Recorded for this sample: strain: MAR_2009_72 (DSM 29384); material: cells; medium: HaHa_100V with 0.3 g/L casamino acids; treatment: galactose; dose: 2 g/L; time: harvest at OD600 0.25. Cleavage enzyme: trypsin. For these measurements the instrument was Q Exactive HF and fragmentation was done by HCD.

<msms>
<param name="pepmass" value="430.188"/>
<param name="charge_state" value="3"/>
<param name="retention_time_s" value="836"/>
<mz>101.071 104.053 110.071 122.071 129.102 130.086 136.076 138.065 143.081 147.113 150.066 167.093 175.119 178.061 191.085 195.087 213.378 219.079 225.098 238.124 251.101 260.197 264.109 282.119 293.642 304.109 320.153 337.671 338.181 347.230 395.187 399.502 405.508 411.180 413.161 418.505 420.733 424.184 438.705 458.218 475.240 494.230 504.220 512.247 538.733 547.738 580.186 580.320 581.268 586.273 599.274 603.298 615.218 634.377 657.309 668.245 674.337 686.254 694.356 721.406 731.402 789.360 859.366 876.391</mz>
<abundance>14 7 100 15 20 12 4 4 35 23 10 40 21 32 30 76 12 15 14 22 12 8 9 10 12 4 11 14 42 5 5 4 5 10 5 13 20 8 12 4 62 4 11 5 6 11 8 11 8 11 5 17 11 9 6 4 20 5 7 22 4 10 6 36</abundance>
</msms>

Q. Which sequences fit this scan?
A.
  GHSMSDAQHYR - 0.99

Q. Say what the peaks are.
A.
* 175.119 = y1
* 338.181 = y2
* 475.240 = y3
* 238.124 = y3++
* 603.298 = y4
* 674.337 = y5
* 337.671 = y5++
* 789.360 = y6
* 395.187 = y6++
* 876.391 = y7
* 438.705 = y7++
* 504.220 = y8++
* 547.738 = y9++
* 411.180 = y10+++
* 195.087 = b2
* 282.119 = b3
* 413.161 = b4
* 615.218 = b6
* 686.254 = b7
* 458.218 = y3-NH3
* 586.273 = y4-NH3
* 293.642 = y4-NH3++
* 657.309 = y5-NH3
* 859.366 = y7-NH3
* 538.733 = y9-H2O++
* 264.109 = b3-H2O
* 668.245 = b7-H2O
* 167.093 = a2
* 424.184 = precursor-H2O+++
* 191.085 = internal-SM-CO
* 219.079 = internal-SM
* 225.098 = internal-HS
* 101.071 = Q immonium
* 104.053 = M immonium
* 110.071 = H immonium
* 136.076 = Y immonium